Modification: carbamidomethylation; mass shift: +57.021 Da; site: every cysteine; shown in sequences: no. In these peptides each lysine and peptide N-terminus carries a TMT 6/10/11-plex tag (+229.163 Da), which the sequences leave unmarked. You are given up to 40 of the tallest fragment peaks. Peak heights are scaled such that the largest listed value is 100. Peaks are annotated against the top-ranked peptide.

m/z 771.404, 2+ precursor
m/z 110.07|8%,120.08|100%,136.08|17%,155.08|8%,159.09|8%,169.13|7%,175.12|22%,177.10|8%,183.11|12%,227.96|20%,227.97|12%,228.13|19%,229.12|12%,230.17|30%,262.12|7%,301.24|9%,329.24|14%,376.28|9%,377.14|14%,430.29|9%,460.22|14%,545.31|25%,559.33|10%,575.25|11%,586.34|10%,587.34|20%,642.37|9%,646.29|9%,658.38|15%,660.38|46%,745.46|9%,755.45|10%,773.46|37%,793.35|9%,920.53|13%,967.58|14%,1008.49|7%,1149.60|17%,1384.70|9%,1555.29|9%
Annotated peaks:
329.24,b1 +V
430.29,b2 +T
559.33,b3 +E
660.38,b4 +T
773.46,b5 +I
920.53,b6 +F
1149.60,b8 +ND
228.13,y2-H2O
229.12,y2-NH3
642.37,b4-H2O
755.45,b5-H2O
301.24,a1
745.46,a5
262.12,int FN
377.14,int FND
120.08,imm F
230.17,cleaved tag
Suggested sequence: VTETIFNDFQV
Confidence: 99%
PTMs: only the fixed ones
Formula: C68[13C]4H109N14[15N]O22
Theoretical neutral mass: 1540.7976 Da
Matched intensity: 56%
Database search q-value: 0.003
Observed mass: 1540.793 Da
Residues the ladder does not order: N7-D8, F9-V11

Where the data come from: The sample originates from Drosophila melanogaster. Recorded for this sample: material: embryos; time: 18-24 h after egg laying; extract: anti-HA immunoprecipitation; mixed conditions: BRWD3-HA IP and Oregon-R control IP, 3 replicates each. Peptides were generated by digestion with trypsin. Spectra from Orbitrap Fusion, fragmentation method HCD.